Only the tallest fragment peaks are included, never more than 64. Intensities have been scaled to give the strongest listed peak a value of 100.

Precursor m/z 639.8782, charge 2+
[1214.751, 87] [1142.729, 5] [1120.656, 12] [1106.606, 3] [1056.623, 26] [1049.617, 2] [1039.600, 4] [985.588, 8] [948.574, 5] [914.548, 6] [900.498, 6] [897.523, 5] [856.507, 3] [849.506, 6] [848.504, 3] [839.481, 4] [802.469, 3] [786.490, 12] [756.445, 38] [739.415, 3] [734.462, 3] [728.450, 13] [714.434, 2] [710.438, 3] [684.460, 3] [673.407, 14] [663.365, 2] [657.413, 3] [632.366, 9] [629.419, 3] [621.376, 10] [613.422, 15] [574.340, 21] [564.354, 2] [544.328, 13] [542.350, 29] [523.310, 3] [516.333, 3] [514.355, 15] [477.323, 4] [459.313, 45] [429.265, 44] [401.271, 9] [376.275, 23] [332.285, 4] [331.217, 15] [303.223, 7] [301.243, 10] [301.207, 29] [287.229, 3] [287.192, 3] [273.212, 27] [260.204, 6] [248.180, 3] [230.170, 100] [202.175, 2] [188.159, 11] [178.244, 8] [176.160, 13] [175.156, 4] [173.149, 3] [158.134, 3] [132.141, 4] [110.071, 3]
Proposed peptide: [+229.1629]-AQLVDM[+15.9949]K[+229.1629] - near certain
Elemental formula: C50[13C]8H101N11[15N]2O16S
Calculated mass: 1277.7419 Da
Protein's organism: Homo sapiens
Annotation:
  230.170 intact tag
  459.313 y2-64
  429.265 b2
  756.445 b5
  301.207 b1
  542.350 b3
  273.212 a1
  376.275 y1
  574.340 y3-64
  514.355 a3
  673.407 y4-64
  728.450 a5
  786.490 y5-64
  401.271 a2
  914.548 y6-64
  839.481 b6-64
  523.310 y2
  739.415 b5-17

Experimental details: The sample derives from Homo sapiens. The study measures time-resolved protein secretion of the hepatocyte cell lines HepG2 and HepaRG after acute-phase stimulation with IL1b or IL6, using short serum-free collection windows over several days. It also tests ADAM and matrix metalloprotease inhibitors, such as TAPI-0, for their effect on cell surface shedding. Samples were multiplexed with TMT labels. Recorded for this sample: material: secretome (cell culture supernatant). The enzyme used for digestion was trypsin. Recorded on Q Exactive.